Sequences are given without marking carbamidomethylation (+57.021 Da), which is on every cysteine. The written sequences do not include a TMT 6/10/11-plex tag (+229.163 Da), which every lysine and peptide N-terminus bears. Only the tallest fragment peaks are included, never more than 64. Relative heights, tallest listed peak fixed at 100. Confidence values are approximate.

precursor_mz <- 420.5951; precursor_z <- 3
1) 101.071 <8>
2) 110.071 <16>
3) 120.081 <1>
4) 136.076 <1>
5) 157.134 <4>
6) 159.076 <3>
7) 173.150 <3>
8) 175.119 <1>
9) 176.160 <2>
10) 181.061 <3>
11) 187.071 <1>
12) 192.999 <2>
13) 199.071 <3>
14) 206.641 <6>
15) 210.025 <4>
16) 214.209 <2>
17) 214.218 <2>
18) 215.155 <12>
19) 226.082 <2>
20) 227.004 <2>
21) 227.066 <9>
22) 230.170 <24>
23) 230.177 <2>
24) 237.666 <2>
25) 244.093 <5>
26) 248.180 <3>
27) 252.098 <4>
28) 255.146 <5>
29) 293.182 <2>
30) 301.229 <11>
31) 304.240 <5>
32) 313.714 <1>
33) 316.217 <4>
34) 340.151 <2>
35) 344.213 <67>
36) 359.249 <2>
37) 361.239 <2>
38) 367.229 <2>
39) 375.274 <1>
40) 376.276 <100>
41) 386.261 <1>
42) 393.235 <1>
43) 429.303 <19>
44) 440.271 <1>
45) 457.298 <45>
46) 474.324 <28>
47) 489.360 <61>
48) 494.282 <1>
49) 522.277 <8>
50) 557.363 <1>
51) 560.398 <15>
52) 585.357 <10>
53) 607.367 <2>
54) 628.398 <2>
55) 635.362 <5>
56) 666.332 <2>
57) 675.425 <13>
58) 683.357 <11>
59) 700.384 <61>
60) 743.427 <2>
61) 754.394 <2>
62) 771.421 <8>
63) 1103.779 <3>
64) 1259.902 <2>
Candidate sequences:
* NIQDALK - 99%
PTMs: only the fixed ones | Backbone bonds with an ion: 6 of 6 | Neutral mass: 1258.763 Da
Marked peaks:
1) 101.071 <8> = immonium Q
2) 110.071 <16> = none
3) 120.081 <1> = none
4) 136.076 <1> = none
5) 157.134 <4> = none
6) 159.076 <3> = int. DA-CO
7) 173.150 <3> = none
8) 175.119 <1> = none
9) 176.160 <2> = none
10) 181.061 <3> = none
11) 187.071 <1> = int. DA
12) 192.999 <2> = none
13) 199.071 <3> = none
14) 206.641 <6> = none
15) 210.025 <4> = none
16) 214.209 <2> = none
17) 214.218 <2> = none
18) 215.155 <12> = none
19) 226.082 <2> = none
20) 227.004 <2> = none
21) 227.066 <9> = none
22) 230.170 <24> = whole tag
23) 230.177 <2> = none
24) 237.666 <2> = none
25) 244.093 <5> = int. QD
26) 248.180 <3> = none
27) 252.098 <4> = none
28) 255.146 <5> = none
29) 293.182 <2> = none
30) 301.229 <11> = none
31) 304.240 <5> = none
32) 313.714 <1> = none
33) 316.217 <4> = a1
34) 340.151 <2> = none
35) 344.213 <67> = b1
36) 359.249 <2> = y1-NH3
37) 361.239 <2> = none
38) 367.229 <2> = none
39) 375.274 <1> = none
40) 376.276 <100> = y1
41) 386.261 <1> = none
42) 393.235 <1> = none
43) 429.303 <19> = a2
44) 440.271 <1> = b2-NH3
45) 457.298 <45> = b2
46) 474.324 <28> = none
47) 489.360 <61> = y2
48) 494.282 <1> = none
49) 522.277 <8> = none
50) 557.363 <1> = a3
51) 560.398 <15> = y3
52) 585.357 <10> = b3
53) 607.367 <2> = none
54) 628.398 <2> = none
55) 635.362 <5> = none
56) 666.332 <2> = none
57) 675.425 <13> = y4
58) 683.357 <11> = b4-NH3
59) 700.384 <61> = b4
60) 743.427 <2> = a5
61) 754.394 <2> = b5-NH3
62) 771.421 <8> = b5
63) 1103.779 <3> = none
64) 1259.902 <2> = none

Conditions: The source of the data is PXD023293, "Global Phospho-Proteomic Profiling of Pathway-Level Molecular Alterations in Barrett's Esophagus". Source organism: Homo sapiens. Sample conditions: material: esophageal biopsy; multiplexed: Barrett's esophagus, paired adjacent normal and non-Barrett's control biopsies. The digesting enzyme was trypsin. Mass spectrometer used: Q Exactive HF-X. Note that fragments of known charge are reported as if singly charged.